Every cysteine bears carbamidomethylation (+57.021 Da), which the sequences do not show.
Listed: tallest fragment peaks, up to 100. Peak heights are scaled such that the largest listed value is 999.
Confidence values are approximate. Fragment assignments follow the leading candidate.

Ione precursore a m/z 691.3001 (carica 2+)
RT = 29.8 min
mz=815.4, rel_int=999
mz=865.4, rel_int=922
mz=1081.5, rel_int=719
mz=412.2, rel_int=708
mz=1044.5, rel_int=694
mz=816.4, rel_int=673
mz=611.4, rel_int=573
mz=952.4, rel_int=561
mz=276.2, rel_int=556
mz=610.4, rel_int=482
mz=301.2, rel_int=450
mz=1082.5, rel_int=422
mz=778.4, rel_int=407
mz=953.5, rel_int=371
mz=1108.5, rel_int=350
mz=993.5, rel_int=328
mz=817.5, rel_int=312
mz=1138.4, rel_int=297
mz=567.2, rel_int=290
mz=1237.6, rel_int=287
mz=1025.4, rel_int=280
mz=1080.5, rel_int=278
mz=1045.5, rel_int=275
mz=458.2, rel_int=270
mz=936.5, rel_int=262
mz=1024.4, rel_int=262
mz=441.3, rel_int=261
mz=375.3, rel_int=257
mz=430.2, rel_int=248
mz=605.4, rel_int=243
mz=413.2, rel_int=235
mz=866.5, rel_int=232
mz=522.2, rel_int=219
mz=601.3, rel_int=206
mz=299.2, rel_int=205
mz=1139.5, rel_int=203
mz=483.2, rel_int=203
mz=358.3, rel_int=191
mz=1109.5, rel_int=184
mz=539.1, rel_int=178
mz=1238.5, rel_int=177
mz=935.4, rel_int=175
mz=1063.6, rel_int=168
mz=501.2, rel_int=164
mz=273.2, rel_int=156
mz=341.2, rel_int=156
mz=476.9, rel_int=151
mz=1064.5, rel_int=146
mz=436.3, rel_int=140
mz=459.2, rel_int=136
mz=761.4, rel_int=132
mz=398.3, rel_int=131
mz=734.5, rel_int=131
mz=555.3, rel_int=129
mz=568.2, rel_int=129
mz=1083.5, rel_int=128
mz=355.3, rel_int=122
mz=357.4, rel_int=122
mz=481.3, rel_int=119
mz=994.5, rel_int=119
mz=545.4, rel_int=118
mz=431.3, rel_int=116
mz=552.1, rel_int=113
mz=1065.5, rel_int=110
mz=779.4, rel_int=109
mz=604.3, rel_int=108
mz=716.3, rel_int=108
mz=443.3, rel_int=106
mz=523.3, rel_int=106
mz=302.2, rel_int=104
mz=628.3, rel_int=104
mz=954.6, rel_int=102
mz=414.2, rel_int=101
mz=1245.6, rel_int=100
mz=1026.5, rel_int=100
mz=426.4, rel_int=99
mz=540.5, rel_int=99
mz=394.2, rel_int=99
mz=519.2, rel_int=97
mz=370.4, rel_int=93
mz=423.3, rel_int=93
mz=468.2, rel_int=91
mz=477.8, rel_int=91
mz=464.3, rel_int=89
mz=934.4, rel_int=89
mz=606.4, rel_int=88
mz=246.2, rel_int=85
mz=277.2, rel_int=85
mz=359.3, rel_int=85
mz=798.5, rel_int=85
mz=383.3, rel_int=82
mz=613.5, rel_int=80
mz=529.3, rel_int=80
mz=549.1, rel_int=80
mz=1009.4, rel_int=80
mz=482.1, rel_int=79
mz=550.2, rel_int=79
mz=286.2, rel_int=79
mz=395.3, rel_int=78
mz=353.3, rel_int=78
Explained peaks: 815.4 -> y(7), 1081.5 -> y(9), 412.2 -> b(3)-H2O, 816.4 -> y(7) isotope, 952.4 -> y(8), 301.2 -> b(2), 1082.5 -> y(9) isotope, 778.4 -> b(6), 953.5 -> y(8) isotope, 1138.4 -> b(9), 567.2 -> b(4), 1024.4 -> b(8), 430.2 -> b(3), 413.2 -> b(3)-H2O isotope, 1139.5 -> b(9) isotope, 358.3 -> y(3), 935.4 -> y(8)-NH3, 273.2 -> a(2), 341.2 -> y(3)-NH3, 476.9 -> y(8)^2, 568.2 -> b(4) isotope, 779.4 -> b(6) isotope, 604.3 -> y(5)
Shortlist: {"HYEHPNMDNPK": "firm, 99%"}
Error: -1.8 ppm; Matched intensity: 37%; Bonds covered: 6 of 10; Source protein: 2-oxoadipate dioxygenase/decarboxylase (B9G79_07120, A0A1Z3N7B6); Position in protein: 82-92; Species: Bdellovibrio bacteriovorus; Order not fixed by the main ion series: H1-Y2, P5-N6, M7-D8, P10-K11

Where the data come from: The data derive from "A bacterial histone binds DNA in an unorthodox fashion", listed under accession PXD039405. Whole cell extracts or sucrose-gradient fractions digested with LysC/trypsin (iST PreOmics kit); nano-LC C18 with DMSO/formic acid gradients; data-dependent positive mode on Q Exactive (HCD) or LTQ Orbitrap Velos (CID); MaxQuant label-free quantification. Proteins were proteolysed with trypsin. Method used for fragmentation: CID. Fragments were measured at unit resolution, so match them within 0.5 m/z.